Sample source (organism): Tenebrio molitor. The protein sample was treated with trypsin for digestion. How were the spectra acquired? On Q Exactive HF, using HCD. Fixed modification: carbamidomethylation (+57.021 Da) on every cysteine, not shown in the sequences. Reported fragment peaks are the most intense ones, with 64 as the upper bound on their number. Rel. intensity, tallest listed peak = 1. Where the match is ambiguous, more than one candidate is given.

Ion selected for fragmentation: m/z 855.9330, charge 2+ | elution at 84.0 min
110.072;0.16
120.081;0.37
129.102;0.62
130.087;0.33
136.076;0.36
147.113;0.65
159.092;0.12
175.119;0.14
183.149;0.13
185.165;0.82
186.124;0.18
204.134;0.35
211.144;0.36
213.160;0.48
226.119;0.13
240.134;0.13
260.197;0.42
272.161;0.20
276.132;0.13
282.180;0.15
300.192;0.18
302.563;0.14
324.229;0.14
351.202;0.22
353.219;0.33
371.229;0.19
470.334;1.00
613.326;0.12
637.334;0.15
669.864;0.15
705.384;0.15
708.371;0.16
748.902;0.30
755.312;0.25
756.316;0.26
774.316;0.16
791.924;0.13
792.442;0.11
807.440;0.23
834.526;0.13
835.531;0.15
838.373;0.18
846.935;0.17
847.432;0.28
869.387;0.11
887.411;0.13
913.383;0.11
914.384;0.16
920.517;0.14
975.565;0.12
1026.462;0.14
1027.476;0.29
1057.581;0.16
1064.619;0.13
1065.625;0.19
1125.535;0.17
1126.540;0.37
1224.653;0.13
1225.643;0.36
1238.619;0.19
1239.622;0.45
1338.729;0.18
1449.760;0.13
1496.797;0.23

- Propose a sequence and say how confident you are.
  * QFNYTHIVAGASAFGK (very high)

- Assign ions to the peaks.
  147.113 -> y1 +K; 204.134 -> y2 +G; 351.202 -> y3 +F; 637.334 -> y7; 708.371 -> y8 +A; 807.440 -> y9 +V; 920.517 -> y10 +I; 1057.581 -> y11 +H; 276.132 -> b2 +QF; 129.102 -> y1-H2O; 130.087 -> y1-NH3; 186.124 -> y2-H2O; 774.316 -> b6-NH3; 887.411 -> b7-NH3; 846.935 -> precursor-H2O++; 847.432 -> precursor-NH3++; 110.072 -> H immonium; 120.081 -> F immonium; 136.076 -> Y immonium

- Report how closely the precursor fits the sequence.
  With a calculated m/z of 855.9336, the error comes to -0.6 ppm.

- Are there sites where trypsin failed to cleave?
  Zero missed sites.